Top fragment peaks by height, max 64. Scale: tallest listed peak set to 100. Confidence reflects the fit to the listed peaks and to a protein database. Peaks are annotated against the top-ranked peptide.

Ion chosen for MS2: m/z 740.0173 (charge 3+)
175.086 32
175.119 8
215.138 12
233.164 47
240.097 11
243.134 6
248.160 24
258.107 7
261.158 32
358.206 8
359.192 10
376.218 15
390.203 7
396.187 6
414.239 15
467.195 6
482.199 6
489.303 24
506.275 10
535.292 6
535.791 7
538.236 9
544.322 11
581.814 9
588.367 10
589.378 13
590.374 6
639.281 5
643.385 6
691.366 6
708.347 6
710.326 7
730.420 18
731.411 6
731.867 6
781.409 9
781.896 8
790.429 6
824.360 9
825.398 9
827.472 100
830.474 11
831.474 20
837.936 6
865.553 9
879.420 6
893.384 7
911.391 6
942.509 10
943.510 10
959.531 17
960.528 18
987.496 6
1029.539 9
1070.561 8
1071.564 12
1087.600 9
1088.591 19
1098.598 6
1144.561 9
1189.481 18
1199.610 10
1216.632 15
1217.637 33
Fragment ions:
  175.12 y1
  414.24 y7(2+)
  467.20 b4
  506.28 y8-18(2+)
  538.24 b5
  544.32 y4
  639.28 b6
  643.39 y5
  730.42 y6
  824.36 b8
  827.47 y7
  893.38 b9-18
  911.39 b9
  1029.54 y8
  1144.56 y9
  1189.48 b11
Match: NSHQATGQSYDW(ox)PSVQQIR (0.90)
Mods: oxidation on W12 | Elemental formula: C94H140N30O33 | Theoretical neutral mass: 2217.0199 Da | Explained intensity: 30% | Residues the ladder does not order: N1-Q4, G7-Q8, Q16-I18

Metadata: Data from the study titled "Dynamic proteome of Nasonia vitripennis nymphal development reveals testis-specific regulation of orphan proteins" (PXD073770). The sample was sourced from Nasonia vitripennis. The digest was prepared with trypsin. MS/MS acquired on Q Exactive HF.